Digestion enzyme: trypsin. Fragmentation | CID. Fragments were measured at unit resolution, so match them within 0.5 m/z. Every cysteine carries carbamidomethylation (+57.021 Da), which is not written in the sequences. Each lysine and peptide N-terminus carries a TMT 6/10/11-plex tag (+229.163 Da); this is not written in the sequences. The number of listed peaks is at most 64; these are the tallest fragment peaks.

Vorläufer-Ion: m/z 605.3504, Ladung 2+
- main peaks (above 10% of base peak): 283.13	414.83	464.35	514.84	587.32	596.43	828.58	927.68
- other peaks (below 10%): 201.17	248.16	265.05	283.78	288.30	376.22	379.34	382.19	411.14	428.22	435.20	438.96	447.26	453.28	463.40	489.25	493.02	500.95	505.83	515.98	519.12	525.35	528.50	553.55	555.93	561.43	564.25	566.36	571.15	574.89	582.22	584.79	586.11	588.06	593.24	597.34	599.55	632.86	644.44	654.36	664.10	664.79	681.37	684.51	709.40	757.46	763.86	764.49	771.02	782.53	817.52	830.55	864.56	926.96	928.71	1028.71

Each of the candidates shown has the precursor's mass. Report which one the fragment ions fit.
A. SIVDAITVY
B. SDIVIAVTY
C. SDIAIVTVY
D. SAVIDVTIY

Option B.

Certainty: firm
Peak labels:
y(2) 283.13
y(3) 382.19
y(4) 453.28
y(5) 566.36
b(4) 644.44
b(5) 757.46
b(6) 828.58
b(7) 927.68
precursor-H2O^2 596.43
b(7) isotope 928.71